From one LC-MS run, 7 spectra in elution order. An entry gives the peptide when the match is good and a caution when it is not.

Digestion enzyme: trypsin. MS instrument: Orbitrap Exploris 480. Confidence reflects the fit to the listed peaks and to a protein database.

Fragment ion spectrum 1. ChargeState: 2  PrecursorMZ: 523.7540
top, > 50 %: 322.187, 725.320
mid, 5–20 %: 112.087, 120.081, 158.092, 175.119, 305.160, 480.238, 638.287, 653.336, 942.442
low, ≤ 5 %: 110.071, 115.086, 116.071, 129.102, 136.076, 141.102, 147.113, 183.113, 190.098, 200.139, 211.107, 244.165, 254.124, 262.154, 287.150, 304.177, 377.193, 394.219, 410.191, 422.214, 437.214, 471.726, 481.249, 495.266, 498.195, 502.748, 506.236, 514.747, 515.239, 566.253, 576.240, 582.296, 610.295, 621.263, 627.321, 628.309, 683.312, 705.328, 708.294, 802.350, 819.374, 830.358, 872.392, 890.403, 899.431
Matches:
1) NLN[-17.0265]REDFR - 70%
2) none of these - 30%
Fragment assignments:
- imm(R-17), 112.087
- imm(F), 120.081
- y1-17, 158.092
- y1, 175.119
- a2, 200.139
- b2-17, 211.107
- internal-N[-17.0265]R, 254.124
- y2-18, 304.177
- y2-17, 305.160
- y2, 322.187
- y6^2, 410.191
- y3, 437.214
- b4, 481.249
- internal-N[-17.0265]RED, 498.195
- p-18^2, 514.747
- p-17^2, 515.239
- y4, 566.253
- a5, 582.296
- b5, 610.295
- y5-17, 705.328
- b6-17, 708.294
- b6, 725.320
- y6-17, 802.350
- y6, 819.374
- b7, 872.392

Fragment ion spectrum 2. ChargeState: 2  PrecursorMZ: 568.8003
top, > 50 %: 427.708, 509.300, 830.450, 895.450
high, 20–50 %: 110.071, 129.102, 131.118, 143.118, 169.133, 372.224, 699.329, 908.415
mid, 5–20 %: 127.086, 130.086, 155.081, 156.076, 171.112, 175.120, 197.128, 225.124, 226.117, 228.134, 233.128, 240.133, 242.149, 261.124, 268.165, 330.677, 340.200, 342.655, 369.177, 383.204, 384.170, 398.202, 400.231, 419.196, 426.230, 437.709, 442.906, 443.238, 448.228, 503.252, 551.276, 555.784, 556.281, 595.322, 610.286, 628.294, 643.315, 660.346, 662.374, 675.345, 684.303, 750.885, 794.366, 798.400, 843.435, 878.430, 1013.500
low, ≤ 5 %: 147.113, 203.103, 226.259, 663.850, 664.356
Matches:
1) IQPVAW[+15.9949]HNR - 65%
2) IQPVAWH[+15.9949]NR - 10%
3) none of these - 25%
Same sequence; the site is what is uncertain.
Fragment assignments under the best match:
- imm(H), 110.071
- y1, 175.120
- b2-17, 225.124
- b2, 242.149
- internal-PVA, 268.165
- y7^2, 448.228
- y4-18, 610.286
- y4, 628.294
- y5, 699.329
- y6, 798.400
- y7-17, 878.430
- y7, 895.450

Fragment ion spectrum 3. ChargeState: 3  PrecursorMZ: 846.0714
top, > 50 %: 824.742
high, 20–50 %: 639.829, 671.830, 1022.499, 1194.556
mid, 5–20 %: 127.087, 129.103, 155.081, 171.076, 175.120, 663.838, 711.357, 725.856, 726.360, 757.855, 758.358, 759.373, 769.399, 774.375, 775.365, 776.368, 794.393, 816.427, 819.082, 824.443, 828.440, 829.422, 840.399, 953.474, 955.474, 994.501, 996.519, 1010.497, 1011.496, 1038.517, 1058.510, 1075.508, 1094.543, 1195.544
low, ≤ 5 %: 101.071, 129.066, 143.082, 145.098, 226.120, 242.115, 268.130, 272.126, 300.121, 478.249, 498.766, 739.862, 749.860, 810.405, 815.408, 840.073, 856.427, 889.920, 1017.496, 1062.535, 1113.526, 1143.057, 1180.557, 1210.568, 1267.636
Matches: none found

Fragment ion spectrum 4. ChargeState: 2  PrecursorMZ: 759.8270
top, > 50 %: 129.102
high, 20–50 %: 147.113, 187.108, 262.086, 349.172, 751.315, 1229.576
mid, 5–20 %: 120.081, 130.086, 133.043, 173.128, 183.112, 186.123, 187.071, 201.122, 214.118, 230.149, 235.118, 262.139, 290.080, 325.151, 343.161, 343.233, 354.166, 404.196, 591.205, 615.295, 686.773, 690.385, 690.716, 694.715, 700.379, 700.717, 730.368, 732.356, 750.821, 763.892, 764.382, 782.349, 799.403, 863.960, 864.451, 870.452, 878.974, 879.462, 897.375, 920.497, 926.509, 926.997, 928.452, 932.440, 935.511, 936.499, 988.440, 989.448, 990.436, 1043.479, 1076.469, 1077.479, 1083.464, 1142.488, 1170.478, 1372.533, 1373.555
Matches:
1) C[+57.0215]EK[+58.0055]DERFFSDK - 75%
2) none of these - 25%
Fragment assignments:
- imm(F), 120.081
- y1-18, 129.102
- y1-17, 130.086
- a1, 133.043
- y1, 147.113
- a2, 262.086
- y2, 262.139
- b2, 290.080
- y3, 349.172
- b4, 591.205
- y9^2, 615.295
- b10^2, 686.773
- p-18^2, 750.821
- p-17^2, 751.315
- y6, 799.403
- y7, 928.452
- y8, 1043.479
- a8, 1142.488
- b8, 1170.478
- y9, 1229.576
- b10, 1372.533

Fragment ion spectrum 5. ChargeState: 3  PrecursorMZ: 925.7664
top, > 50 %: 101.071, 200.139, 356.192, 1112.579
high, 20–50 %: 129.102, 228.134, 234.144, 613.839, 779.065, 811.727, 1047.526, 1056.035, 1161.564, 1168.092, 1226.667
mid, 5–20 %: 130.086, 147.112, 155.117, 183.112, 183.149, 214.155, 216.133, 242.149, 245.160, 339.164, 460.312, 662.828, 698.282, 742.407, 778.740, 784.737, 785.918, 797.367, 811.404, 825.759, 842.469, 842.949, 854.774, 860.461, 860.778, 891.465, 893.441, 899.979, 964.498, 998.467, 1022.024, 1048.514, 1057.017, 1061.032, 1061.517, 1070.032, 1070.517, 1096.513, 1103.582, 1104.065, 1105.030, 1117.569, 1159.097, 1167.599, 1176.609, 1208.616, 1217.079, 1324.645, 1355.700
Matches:
1) NLQIS[+79.9663]NEDLSKEPSIS[+79.9663]REDLISK - 50%
2) NLQIS[+79.9663]NEDLSKEPS[+79.9663]ISREDLISK - 45%
Same sequence; the site is what is uncertain.
Fragment assignments under the best match:
- imm(Q), 101.071
- y1-18, 129.102
- y1-17, 130.086
- y1, 147.112
- a2, 200.139
- internal-LQ-28, 214.155
- y2-18, 216.133
- b2, 228.134
- y2, 234.144
- internal-LQ, 242.149
- b3-17, 339.164
- b3, 356.192
- y4, 460.312
- y11-98^2, 613.839
- y11^2, 662.828
- y13-98^2, 742.407
- y14-98^2, 785.918
- y7-18, 842.469
- y16-98^2, 899.979
- y17-98^2, 964.498
- y18^2, 1070.517
- y19-98^2, 1105.030
- y20-98^2, 1161.564
- y11-98, 1226.667
- y11, 1324.645

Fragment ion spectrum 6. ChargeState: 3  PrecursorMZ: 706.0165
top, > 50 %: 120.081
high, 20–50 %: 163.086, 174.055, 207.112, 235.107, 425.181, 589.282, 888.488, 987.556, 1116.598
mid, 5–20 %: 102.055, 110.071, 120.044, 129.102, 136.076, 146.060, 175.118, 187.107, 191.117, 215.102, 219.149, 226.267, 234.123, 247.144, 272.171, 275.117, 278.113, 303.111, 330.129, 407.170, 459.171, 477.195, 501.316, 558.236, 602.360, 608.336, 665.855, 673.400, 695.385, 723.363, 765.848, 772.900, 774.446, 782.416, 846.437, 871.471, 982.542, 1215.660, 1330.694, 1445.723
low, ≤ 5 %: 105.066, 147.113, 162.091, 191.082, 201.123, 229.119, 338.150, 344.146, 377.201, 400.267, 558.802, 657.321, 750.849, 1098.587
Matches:
1) FSW[+3.9949]FVDDVEVNTATTKPR - 90%
Precursor error: +0.2 ppm
Fragment assignments:
- imm(E), 102.055
- imm(F), 120.081
- y1, 175.118
- internal-VD-28, 187.107
- internal-VE-28, 201.123
- a2, 207.112
- internal-VD, 215.102
- internal-FV-28, 219.149
- internal-VE, 229.119
- b2, 235.107
- internal-FV, 247.144
- y2, 272.171
- internal-SW[+3.9949], 278.113
- internal-VDD, 330.129
- internal-W[+3.9949]F, 338.150
- internal-DVE, 344.146
- y3, 400.267
- b3-18, 407.170
- b3, 425.181
- internal-DDVE, 459.171
- internal-FVDD, 477.195
- y4, 501.316
- y10^2, 558.802
- y5, 602.360
- y11^2, 608.336
- y12^2, 665.855
- y6, 673.400
- y13^2, 723.363
- y14^2, 772.900
- y7, 774.446
- y15^2, 846.437
- y8, 888.488
- y9, 987.556
- y10-18, 1098.587
- y10, 1116.598
- y11, 1215.660
- y12, 1330.694
- y13, 1445.723

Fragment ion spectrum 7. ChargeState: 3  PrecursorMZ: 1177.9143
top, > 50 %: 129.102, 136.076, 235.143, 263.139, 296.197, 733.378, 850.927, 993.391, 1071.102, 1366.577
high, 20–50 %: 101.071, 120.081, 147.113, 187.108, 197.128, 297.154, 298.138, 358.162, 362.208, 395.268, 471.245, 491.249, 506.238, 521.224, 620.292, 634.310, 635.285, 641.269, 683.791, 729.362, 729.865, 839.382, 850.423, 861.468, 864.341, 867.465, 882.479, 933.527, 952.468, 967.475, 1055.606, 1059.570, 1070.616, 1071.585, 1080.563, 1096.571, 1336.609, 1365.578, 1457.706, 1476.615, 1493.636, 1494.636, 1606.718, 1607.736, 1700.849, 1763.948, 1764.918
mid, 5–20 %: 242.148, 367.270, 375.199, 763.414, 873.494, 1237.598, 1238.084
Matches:
1) VYVEELKPTPEGDLEILLQK[+58.0055]WENDEC[+57.0215]AQK - 75%
2) none of these - 25%
Fragment assignments:
- imm(Q), 101.071
- y1-18, 129.102
- imm(Y), 136.076
- y1, 147.113
- a2, 235.143
- b2, 263.139
- internal-VEE, 358.162
- b3, 362.208
- b8-17^2, 471.245
- b4, 491.249
- y4, 506.238
- internal-YVEE, 521.224
- b5, 620.292
- y5, 635.285
- b13^2, 729.362
- b13^2+i, 729.865
- b6, 733.378
- b15^2, 850.423
- b15^2+i, 850.927
- b7, 861.468
- y7, 864.341
- y8, 993.391
- b9, 1059.570
- y10, 1365.578
- y10+i, 1366.577
- b13, 1457.706
- y11-17, 1476.615
- y11, 1493.636
- y11+i, 1494.636
- y12, 1606.718